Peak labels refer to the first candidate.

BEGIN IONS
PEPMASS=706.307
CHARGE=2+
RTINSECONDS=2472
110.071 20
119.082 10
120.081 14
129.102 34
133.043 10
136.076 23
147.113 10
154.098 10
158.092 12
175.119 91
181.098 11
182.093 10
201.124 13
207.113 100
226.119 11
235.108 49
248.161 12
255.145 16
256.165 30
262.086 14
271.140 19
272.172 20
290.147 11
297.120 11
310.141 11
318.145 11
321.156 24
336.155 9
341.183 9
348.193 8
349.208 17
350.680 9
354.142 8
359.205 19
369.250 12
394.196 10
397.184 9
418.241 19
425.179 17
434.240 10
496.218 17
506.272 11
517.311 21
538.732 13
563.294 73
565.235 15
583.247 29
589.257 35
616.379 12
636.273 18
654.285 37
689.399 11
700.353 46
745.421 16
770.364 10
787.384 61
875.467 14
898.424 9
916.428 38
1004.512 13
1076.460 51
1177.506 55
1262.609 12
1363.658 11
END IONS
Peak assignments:
ion	m/z
a2	207.113
y1	175.119
y5	563.294
y7	787.384
y10	1177.506
y9	1076.460
b2	235.108
y6	700.353
y8	916.428
y10++	589.257
y2	272.172
immonium H	110.071
y3	359.205
y2-NH3	255.145
immonium F	120.081
internal TC(cam)	262.086
y9++	538.732
y1-NH3	158.092
y4	506.272
b3-H2O	318.145
y7++	394.196
y7-NH3	770.364
immonium C(cam)	133.043
y6++	350.680
b3	336.155
y8-H2O	898.424
internal ESH	354.142
Best match: SFTC(cam)ESHGFSPR
Certainty: 0.99
Other candidates: n/a
Modified residues: carbamidomethylation on C4 | Formula: C60H86N18O20S | Share of listed intensity explained: 59% | Backbone bonds with an ion: 10 of 11

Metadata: Taxon: Homo sapiens. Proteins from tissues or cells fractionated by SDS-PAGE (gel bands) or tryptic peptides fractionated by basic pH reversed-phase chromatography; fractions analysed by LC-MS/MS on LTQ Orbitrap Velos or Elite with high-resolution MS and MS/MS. Experimental condition: clinical group: histologically normal; time: adult; material: frontal cortex; extract: basic reversed-phase peptide fractionation; method: basic reversed-phase fractionation, LTQ Orbitrap Elite; fraction: 08. For these spectra the fragmentation method was HCD.